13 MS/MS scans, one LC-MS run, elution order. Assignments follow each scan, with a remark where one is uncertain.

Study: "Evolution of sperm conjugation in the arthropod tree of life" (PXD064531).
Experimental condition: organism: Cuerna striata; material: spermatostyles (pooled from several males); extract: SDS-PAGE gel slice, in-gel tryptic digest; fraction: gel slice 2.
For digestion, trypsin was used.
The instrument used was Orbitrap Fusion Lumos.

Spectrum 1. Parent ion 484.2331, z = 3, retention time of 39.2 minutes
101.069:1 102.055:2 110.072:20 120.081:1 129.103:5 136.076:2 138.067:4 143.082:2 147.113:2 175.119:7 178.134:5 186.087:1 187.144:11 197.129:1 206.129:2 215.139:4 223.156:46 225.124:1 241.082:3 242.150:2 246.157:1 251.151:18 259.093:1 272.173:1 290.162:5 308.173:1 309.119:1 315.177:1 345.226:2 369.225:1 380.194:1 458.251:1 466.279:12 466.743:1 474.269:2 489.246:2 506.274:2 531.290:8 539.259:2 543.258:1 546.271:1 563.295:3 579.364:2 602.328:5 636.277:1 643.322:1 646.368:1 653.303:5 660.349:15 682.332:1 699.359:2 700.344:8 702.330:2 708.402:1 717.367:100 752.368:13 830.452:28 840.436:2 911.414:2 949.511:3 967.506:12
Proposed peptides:
#1 SKELEDM(+15.99)AGEVAR, 90%
Mods: oxidation on M7 | Calculated monoisotopic mass: 1449.6770 Da | Cleavages seen: 8 of 12
Fragment annotation: 531.290: y5, 175.119: y1, 602.328: y6, 345.226: y3, 702.330: b6, 474.269: y4, 102.055: E immonium, 246.157: y2, 682.332: y12 2+
Another precursor seems to contribute: HIGPGPAYR, charge 2, m/z 484.26; its peaks: 251.151: b2, 308.173: b3, 506.274: y4, 563.295: y5, 660.349: y6, 717.367: y7, 830.452: y8

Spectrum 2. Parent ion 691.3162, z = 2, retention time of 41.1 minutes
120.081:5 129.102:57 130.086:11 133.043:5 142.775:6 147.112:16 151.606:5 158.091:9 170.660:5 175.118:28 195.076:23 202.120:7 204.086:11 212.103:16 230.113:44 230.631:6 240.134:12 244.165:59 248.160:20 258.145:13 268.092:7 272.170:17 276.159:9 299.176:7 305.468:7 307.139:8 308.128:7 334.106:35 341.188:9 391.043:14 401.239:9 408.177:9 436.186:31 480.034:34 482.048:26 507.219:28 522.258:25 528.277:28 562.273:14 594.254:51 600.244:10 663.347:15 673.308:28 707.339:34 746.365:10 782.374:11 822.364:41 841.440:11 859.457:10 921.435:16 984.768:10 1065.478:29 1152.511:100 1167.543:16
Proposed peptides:
#1 TQSGSVDISAC(+57.02)EK, 99%
Mods: carbamidomethylation on C11 | Calculated monoisotopic mass: 1380.6191 Da | Cleavages seen: 10 of 12
Fragment annotation: 1152.511: y11, 129.102: y1-H2O, 594.254: y5, 230.113: b2, 822.364: y7, 707.339: y6, 436.186: y3, 1065.478: y10, 507.219: y4, 212.103: b2-H2O, 147.112: y1, 921.435: y8, 258.145: y2-H2O, 130.086: y1-NH3, 276.159: y2, 202.120: a2, 133.043: C(cam) immonium

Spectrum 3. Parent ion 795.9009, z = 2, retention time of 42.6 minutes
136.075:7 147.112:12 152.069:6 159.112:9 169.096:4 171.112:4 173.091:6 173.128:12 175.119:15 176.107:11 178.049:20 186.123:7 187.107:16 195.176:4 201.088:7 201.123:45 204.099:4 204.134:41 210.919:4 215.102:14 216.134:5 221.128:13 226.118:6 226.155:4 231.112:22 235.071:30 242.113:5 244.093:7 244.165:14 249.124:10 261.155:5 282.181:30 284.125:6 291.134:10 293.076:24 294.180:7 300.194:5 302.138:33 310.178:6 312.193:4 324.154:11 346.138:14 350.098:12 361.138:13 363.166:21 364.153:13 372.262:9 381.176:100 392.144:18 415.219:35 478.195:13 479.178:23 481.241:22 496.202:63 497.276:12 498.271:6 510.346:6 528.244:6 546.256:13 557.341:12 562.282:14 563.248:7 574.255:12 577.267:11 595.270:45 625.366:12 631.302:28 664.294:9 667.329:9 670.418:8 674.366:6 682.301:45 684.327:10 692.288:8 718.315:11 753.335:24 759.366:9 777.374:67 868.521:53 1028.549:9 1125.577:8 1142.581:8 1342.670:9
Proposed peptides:
#1 FTAENC(+57.02)PTLANKPK, 90%
Mods: carbamidomethylation on C6 | Calculated monoisotopic mass: 1589.7872 Da | Cleavages seen: 9 of 13
Fragment annotation: 868.521: y8, 231.112: b2-H2O, 244.165: y2, 221.128: a2, 147.112: y1, 557.341: y5, 249.124: b2, 1028.549: y9, 372.262: y3, 1342.670: y12, 1125.577: y10-NH3, 1142.581: y10, 670.418: y6, 563.248: b5, 226.155: y2-H2O

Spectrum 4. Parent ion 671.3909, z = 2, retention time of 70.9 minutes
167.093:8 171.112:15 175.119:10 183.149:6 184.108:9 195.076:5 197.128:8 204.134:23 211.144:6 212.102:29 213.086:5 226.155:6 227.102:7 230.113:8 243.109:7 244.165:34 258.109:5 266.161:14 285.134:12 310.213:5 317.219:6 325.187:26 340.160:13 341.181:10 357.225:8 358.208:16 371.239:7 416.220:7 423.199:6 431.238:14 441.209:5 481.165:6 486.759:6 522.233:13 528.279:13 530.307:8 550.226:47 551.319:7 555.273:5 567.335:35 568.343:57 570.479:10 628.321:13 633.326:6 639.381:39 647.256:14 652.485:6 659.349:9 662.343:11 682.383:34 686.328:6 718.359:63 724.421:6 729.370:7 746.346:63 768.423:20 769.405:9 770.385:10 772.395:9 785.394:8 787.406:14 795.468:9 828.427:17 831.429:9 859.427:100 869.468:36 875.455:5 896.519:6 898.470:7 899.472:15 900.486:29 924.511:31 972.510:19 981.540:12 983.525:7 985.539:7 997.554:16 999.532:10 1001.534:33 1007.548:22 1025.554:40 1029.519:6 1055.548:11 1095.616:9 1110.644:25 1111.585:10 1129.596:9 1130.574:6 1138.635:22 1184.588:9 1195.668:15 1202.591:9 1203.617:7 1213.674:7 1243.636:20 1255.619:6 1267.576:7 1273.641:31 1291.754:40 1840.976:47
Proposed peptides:
#1 SLRPLDIETIGK, 90%
Mods: none | Calculated monoisotopic mass: 1340.7664 Da | Cleavages seen: 7 of 11
Fragment annotation: 1025.554: b9, 682.383: b6, 924.511: b8, 1110.644: a10, 204.134: y2, 1007.548: b9-H2O, 1138.635: b10, 1195.668: b11, 795.468: b7, 357.225: b3, 985.539: y9, 317.219: y3, 896.519: a8

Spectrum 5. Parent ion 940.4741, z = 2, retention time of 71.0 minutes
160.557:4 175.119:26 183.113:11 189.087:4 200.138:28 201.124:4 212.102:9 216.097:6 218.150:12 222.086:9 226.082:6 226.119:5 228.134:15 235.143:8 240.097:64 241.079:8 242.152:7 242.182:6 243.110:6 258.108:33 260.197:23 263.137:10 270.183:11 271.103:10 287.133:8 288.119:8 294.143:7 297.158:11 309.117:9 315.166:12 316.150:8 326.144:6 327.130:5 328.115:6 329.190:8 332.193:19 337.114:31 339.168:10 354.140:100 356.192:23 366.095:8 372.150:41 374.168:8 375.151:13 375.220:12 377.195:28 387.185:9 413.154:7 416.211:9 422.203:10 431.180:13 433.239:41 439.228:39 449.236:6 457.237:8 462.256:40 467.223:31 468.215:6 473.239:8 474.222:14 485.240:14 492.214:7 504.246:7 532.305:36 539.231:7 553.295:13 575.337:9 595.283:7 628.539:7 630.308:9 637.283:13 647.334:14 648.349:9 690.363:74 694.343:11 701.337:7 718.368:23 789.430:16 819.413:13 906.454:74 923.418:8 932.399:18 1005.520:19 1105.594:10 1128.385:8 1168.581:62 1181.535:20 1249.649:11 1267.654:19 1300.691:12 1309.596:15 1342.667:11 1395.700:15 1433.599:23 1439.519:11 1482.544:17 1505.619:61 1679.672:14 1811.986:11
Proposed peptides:
#1 EQNIQVYVSTADVTNAK, 99%
Mods: none | Calculated monoisotopic mass: 1878.9323 Da | Cleavages seen: 14 of 16
Fragment annotation: 354.140: b3-H2O, 906.454: y9, 240.097: b2-H2O, 1168.581: y11, 372.150: b3, 433.239: y4, 532.305: y5, 258.108: b2, 467.223: b4-H2O, 200.138: y2-H2O, 718.368: y7, 356.192: internal-QNI, 332.193: y3, 1005.520: y10, 1267.654: y12, 228.134: internal-NI, 1395.700: y13, 647.334: y6, 485.240: b4, 819.413: y8, 375.151: internal-STAD, 218.150: y2, 315.166: y3-NH3, 694.343: b6-H2O, 1249.649: y12-H2O, 263.137: internal-VY, 387.185: internal-TADV, 630.308: y6-NH3, 416.211: y4-NH3, 316.150: internal-DVT, 457.237: a4, 287.133: internal-TNA, 235.143: internal-VY-CO, 288.119: internal-TAD, 241.079: b2-NH3, 595.283: b5-H2O, 701.337: y7-NH3, 243.110: internal-QN, 468.215: b4-NH3, 216.097: internal-TN, 449.236: internal-VYVS, 189.087: internal-ST, 201.124: y2-NH3

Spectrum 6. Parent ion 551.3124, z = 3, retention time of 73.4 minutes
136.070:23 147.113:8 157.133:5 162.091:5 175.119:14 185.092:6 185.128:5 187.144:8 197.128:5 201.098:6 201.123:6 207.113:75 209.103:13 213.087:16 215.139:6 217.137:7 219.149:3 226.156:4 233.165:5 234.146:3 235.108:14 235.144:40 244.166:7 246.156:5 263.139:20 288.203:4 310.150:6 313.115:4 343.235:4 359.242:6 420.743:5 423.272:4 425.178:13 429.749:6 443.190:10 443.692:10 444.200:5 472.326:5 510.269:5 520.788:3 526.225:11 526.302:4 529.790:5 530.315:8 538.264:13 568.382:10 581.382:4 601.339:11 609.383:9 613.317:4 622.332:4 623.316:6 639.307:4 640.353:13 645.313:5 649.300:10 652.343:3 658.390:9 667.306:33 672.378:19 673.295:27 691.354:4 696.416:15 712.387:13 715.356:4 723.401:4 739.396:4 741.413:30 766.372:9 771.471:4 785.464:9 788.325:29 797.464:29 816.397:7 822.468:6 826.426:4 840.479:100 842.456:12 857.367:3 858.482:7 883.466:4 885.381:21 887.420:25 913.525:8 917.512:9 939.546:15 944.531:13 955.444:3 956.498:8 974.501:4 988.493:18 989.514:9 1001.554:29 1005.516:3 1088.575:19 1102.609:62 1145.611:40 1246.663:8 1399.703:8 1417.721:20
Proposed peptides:
#1 QIANVNVQIAAINQR, 90%
Mods: none | Calculated monoisotopic mass: 1650.9166 Da | Cleavages seen: 7 of 14
Fragment annotation: 672.378: y6, 175.119: y1, 640.353: b6, 601.339: y5, 785.464: y7, 913.525: y8, 623.316: b6-NH3, 622.332: b6-H2O, 526.302: b5, 739.396: b7
Another precursor seems to contribute: SFGGGTGSGFTSHLLAR, charge 3, m/z 551.28; its peaks: 235.108: b2, 246.156: y2, 359.242: y3, 472.326: y4, 609.383: y5, 696.416: y6, 797.464: y7, 944.531: y8, 1001.554: y9, 1145.611: y11, 1246.663: y12, 1417.721: y15

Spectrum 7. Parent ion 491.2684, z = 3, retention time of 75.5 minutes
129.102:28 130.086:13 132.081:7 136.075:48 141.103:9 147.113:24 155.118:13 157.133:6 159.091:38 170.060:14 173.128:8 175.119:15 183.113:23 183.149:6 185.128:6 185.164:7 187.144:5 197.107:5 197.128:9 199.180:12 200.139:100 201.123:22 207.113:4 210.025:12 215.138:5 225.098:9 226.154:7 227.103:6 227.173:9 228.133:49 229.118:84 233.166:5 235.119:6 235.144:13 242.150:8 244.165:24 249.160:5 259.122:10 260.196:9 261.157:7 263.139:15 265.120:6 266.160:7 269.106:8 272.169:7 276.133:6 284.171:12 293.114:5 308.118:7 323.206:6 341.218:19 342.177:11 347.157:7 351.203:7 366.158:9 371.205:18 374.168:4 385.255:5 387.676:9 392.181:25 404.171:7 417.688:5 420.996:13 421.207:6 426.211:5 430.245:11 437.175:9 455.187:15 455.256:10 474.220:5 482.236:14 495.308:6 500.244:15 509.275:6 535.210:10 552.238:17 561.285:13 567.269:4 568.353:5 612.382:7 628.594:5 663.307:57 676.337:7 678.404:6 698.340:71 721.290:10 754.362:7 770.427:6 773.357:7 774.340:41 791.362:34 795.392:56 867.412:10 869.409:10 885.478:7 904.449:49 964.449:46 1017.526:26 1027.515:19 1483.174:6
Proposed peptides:
#1 NLNILLQYESHK, 99%
Mods: none | Calculated monoisotopic mass: 1470.7831 Da | Cleavages seen: 10 of 11
Fragment annotation: 200.139: a2, 663.307: y5, 228.133: b2, 904.449: y7, 136.075: Y immonium, 774.340: y6-NH3, 791.362: y6, 129.102: y1-H2O, 1017.526: y8, 147.113: y1, 341.218: internal-LNI, 371.205: y3, 500.244: y4, 482.236: y4-H2O, 130.086: y1-NH3, 284.171: y2, 342.177: b3, 455.256: b4, 387.676: y6-NH3 2+, 266.160: y2-H2O, 773.357: y6-H2O, 509.275: y8 2+, 568.353: b5
Another precursor seems to contribute: WPHMWPK, charge 2, m/z 491.24; its peaks: 244.165: y2, 430.245: y3, 552.238: b4, 561.285: y4, 698.340: y5, 795.392: y6

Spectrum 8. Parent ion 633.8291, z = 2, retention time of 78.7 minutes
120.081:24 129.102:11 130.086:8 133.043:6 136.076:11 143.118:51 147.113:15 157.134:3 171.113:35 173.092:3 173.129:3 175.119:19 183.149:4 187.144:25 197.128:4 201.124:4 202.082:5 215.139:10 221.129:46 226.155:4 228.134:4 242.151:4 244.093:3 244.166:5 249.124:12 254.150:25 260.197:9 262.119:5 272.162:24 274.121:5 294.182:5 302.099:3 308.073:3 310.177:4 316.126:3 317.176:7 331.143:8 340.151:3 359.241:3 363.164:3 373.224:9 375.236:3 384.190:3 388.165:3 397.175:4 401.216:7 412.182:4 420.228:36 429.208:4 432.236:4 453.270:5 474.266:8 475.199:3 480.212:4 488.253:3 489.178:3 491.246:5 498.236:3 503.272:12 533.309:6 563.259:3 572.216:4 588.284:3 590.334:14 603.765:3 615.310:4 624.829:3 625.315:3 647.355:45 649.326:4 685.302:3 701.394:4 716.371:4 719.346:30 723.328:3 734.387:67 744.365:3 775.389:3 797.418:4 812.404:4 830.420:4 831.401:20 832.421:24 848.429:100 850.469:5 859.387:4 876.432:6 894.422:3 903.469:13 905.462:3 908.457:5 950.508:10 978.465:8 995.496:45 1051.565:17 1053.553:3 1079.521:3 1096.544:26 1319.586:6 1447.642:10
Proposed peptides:
#1 GLTFNSGGLC(+57.02)LK, 35%
#2 GLTFNSGGLC(+57.02)IK, 30%
#3 GITFNSGGLC(+57.02)LK, 30%
Mass alone cannot separate the I and L versions.
Fragment annotation (top candidate): 848.429: y8, 734.387: y7, 143.118: a2, 221.129: internal-TF-CO, 995.496: y9, 647.355: y6, 420.228: y3, 171.113: b2, 1096.544: y10, 254.150: b3-H2O, 187.144: internal-LT-CO, 120.081: F immonium, 272.162: b3, 831.401: y8-NH3, 147.113: y1, 590.334: y5, 249.124: internal-TF, 129.102: y1-H2O, 215.139: internal-LT, 260.197: y2, 978.465: y9-NH3, 331.143: internal-GLC(+57.02), 130.086: y1-NH3, 401.216: b4-H2O, 133.043: C(cam) immonium, 533.309: y4, 202.082: internal-NS, 274.121: internal-LC(+57.02), 262.119: internal-FN, 244.166: a3, 197.128: internal-LT-H2O, 228.134: internal-GGL, 716.371: y7-H2O, 316.126: internal-NSGG, 624.829: precursor-H2O 2+, 363.164: internal-TFN, 388.165: internal-GGLC(+57.02), 1079.521: y10-NH3, 625.315: precursor-NH3 2+

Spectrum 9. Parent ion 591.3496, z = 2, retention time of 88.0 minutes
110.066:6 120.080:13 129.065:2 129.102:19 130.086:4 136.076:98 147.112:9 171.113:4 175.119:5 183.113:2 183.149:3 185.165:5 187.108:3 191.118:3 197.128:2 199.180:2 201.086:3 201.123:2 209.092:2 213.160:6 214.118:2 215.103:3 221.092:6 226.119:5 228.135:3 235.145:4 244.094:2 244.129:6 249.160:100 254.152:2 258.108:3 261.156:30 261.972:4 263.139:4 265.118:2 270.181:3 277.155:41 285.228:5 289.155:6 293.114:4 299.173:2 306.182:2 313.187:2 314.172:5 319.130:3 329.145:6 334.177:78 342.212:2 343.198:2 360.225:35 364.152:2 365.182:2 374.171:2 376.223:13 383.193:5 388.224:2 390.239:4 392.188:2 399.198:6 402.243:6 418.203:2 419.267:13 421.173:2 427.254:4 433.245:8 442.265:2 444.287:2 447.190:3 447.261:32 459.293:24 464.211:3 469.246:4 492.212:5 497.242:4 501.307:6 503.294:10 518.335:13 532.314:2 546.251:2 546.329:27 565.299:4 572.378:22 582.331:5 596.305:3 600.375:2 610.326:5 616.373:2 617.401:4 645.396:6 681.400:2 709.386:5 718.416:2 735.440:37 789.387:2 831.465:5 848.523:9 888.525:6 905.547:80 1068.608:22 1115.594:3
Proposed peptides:
#1 LYGLYLVVNK, 99%
Mods: none | Calculated monoisotopic mass: 1180.6856 Da | Cleavages seen: 9 of 9
Fragment annotation: 249.160: a2, 136.076: Y immonium, 905.547: y8, 334.177: b3, 277.155: b2, 735.440: y6, 360.225: y3, 447.261: b4, 261.156: y2, 459.293: y4, 572.378: y5, 1068.608: y9, 129.102: y1-H2O, 419.267: a4, 376.223: internal-YLV, 147.112: y1, 848.523: y7, 244.129: y2-NH3, 888.525: y8-NH3, 213.160: internal-LV, 221.092: internal-YG, 610.326: b5, 185.165: internal-LV-CO, 582.331: a5, 497.242: internal-YGLY, 130.086: y1-NH3, 390.239: internal-LYL, 171.113: internal-GL, 343.198: y3-NH3, 442.265: y4-NH3, 313.187: internal-VVN, 718.416: y6-NH3, 214.118: internal-VN, 342.212: y3-H2O, 306.182: a3

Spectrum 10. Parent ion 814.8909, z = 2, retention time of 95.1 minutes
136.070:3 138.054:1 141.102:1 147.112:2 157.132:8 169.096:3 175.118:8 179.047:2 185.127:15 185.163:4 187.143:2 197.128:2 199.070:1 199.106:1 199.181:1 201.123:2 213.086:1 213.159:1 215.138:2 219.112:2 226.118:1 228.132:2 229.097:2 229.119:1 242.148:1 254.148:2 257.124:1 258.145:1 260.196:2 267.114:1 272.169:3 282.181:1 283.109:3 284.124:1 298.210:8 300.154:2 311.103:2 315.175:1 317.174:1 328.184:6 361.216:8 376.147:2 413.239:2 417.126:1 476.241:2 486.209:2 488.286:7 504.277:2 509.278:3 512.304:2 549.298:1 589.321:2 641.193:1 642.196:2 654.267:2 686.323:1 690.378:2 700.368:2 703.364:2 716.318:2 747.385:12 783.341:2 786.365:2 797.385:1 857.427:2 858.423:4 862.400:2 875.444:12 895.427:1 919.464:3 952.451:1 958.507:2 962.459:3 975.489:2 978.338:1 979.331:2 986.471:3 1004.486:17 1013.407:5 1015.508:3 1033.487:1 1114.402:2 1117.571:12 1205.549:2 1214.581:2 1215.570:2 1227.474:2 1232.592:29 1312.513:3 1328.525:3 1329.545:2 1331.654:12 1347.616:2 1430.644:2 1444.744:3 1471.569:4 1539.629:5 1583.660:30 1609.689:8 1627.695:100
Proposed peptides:
#1 M(+15.99)YETLIDC(+57.02)VPMLK, 90%
Mods: oxidation on M1 and carbamidomethylation on C8 | Calculated monoisotopic mass: 1627.7660 Da | Cleavages seen: 7 of 12
Fragment annotation: 747.385: y6, 488.286: y4, 283.109: a2, 260.196: y2, 311.103: b2, 147.112: y1, 975.489: y8, 654.267: b5, 862.400: y7, 703.364: b6-CH4SO, 376.147: b3-CH4SO
Another precursor seems to contribute: AILVDLEQGTLDSVR, charge 2, m/z 814.94; its peaks: 175.118: y1, 185.127: b2, 298.210: b3, 361.216: y3, 476.241: y4, 512.304: b5, 875.444: y8, 1004.486: y9, 1117.571: y10, 1444.744: y13

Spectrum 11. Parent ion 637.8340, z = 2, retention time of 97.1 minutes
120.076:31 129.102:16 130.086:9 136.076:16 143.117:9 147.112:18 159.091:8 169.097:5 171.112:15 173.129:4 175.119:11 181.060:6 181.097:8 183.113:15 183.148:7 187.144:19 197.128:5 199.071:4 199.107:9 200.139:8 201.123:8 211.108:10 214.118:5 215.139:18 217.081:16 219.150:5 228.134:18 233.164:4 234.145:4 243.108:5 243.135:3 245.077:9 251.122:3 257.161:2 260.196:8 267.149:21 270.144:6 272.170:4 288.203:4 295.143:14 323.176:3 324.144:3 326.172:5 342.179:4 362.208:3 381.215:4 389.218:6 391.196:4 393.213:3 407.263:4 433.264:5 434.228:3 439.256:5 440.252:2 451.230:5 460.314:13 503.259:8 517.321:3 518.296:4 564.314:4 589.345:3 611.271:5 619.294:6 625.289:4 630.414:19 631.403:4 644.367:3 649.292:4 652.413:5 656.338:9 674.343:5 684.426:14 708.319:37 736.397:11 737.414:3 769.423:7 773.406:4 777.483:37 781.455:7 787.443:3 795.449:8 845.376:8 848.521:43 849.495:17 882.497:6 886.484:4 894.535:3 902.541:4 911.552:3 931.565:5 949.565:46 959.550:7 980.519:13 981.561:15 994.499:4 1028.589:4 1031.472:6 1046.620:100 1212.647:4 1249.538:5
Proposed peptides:
#1 FFMINSQFLK, 90%
Mods: none | Calculated monoisotopic mass: 1273.6529 Da | Cleavages seen: 5 of 9
Fragment annotation: 267.149: a2, 147.112: y1, 129.102: y1-H2O, 295.143: b2, 980.519: y8, 736.397: y6, 130.086: y1-NH3, 260.196: y2, 407.263: y3, 518.296: y4-NH3
Another precursor seems to contribute: INPTAFGLSLIK, charge 2, m/z 637.38; its peaks: 228.134: b2, 460.314: y4, 630.414: y6, 777.483: y7, 848.521: y8, 949.565: y9, 1046.620: y10

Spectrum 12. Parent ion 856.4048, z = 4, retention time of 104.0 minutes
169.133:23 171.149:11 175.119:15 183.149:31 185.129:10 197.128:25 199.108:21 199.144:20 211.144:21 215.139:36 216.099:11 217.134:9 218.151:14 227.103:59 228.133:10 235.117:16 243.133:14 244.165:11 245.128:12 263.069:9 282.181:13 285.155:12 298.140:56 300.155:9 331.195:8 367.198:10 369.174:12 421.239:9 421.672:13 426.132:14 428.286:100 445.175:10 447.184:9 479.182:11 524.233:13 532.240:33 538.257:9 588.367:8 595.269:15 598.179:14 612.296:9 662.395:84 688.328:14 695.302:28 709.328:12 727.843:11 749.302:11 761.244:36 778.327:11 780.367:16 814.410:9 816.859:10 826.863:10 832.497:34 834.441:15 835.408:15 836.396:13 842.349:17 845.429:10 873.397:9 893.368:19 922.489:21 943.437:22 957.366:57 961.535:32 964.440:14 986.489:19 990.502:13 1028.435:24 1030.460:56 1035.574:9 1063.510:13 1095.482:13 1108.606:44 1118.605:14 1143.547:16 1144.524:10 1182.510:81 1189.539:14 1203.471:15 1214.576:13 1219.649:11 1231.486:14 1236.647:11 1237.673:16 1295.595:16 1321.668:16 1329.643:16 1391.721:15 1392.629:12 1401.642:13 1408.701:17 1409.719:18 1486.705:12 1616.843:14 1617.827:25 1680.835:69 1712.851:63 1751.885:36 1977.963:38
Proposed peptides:
#1 ELPVYGDYM(+15.99)DVFPEAPEAM(+15.99)QFEGLPHPLAK, 90%
Mods: oxidation on M9 and oxidation on M19 | Calculated monoisotopic mass: 3421.5887 Da | Cleavages seen: 10 of 29
Fragment annotation: 428.286: y4, 662.395: y6, 1680.835: y15, 298.140: internal-PEA, 1108.606: y10, 1977.963: y18, 1751.885: y16, 215.139: a2, 832.497: y8, 532.240: internal-PVYGD, 961.535: y9, 695.302: internal-PVYGDY, 595.269: internal-PEAPEA, 243.133: b2, 1616.843: y15-CH4SO, 218.151: y2, 426.132: internal-DYM(+15.99), 524.233: internal-PEAPE, 282.181: internal-PLA, 369.174: internal-APEA, 1219.649: y11-NH3, 445.175: internal-PEAM(+15.99), 300.155: internal-EGL, 421.239: b4-H2O
Another precursor seems to contribute: GDFPISMEFSSFGYK, charge 2, m/z 856.39; its peaks: 367.198: y3, 688.328: y6, 964.440: y8, 1095.482: y9, 1182.510: y10, 1295.595: y11

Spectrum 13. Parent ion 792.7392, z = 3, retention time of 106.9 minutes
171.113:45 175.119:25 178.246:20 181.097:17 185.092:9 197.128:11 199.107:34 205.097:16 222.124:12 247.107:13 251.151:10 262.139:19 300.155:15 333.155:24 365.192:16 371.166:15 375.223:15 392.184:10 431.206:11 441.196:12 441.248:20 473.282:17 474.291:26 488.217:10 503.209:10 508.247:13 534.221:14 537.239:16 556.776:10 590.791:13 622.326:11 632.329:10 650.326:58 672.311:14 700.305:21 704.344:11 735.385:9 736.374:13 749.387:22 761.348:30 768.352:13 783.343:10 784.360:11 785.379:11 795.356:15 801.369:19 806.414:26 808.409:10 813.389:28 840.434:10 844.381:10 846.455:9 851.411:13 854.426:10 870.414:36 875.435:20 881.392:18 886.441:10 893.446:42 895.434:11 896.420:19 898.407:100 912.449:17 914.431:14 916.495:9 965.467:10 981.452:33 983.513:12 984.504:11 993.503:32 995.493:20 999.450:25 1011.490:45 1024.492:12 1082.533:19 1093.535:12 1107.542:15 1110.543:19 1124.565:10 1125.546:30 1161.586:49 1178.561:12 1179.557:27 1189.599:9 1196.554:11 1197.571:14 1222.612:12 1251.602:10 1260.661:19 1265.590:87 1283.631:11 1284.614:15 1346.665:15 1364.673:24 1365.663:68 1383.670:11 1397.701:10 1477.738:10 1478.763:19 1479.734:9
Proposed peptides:
#1 FGQYIDALAHVMNTGQGVVLDK, 90%
Mods: none | Calculated monoisotopic mass: 2375.1944 Da | Cleavages seen: 8 of 21
Fragment annotation: 1161.586: y11, 474.291: y4, 333.155: b3, 801.369: b15-NH3 2+, 1260.661: y12, 262.139: y2, 205.097: b2, 375.223: y3, 1346.665: b12, 622.326: y12-NH3 2+